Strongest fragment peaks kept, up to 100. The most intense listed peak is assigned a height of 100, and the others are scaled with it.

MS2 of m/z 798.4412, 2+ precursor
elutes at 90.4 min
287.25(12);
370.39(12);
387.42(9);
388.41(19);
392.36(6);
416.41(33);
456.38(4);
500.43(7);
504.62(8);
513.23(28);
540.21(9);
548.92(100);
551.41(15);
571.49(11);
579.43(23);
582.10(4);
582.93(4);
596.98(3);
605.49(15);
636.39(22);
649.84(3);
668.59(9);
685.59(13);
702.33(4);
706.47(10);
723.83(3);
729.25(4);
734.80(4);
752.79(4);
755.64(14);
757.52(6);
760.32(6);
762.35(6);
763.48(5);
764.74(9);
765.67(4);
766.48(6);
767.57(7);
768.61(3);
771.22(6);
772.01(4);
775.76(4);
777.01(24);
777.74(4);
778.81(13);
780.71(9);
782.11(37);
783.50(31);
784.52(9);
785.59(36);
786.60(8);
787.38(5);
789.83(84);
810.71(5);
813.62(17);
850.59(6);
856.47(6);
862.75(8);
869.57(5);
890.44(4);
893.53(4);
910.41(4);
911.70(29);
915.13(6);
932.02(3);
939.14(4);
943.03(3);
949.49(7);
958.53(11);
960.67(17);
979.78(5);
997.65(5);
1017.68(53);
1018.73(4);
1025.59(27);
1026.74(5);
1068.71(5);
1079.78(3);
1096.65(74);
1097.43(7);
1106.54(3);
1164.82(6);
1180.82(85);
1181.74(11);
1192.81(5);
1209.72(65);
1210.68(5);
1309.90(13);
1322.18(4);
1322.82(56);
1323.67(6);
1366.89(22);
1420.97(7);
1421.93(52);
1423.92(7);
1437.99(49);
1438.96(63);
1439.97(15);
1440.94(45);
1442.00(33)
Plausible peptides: {"[+229.1629]-GEYGFQNAILVR": 0.65, "[+229.1629]-GEYGFQNALIVR": 0.30}
These differ only by I and L, which have the same mass.
Interpreted peaks, taking the likeliest candidate: 387.42 = y_3 | 500.43 = y_4 | 571.49 = y_5 | 685.59 = y_6 | 813.62 = y_7 | 960.67 = y_8 | 1017.68 = y_9 | 1180.82 = y_10 | 1309.90 = y_11 | 287.25 = b_1 | 416.41 = b_2 | 579.43 = b_3 | 636.39 = b_4 | 783.50 = b_5 | 911.70 = b_6 | 1025.59 = b_7 | 1096.65 = b_8 | 1209.72 = b_9 | 1322.82 = b_10 | 1421.93 = b_11 | 370.39 = y_3-NH3 | 668.59 = y_6-NH3 | 893.53 = b_6-H2O | 388.41 = a_2 | 551.41 = a_3 | 997.65 = a_7 | 789.83 = parent-H2O(2+) | 784.52 = b_5+i | 1018.73 = y_9+i | 1026.74 = b_7+i | 1181.74 = y_10+i | 1210.68 = b_9+i | 1323.67 = b_10+i

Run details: Sampled organism(s): Mus musculus. Experimental condition: strain: Diversity Outbred; material: heart; mixed in run: 10 mice of ages 6, 12 and 18 months, both sexes. Enzyme used for proteolysis: trypsin. Data were collected with CID fragmentation on Orbitrap Fusion. Fragment tolerance: 0.5 m/z.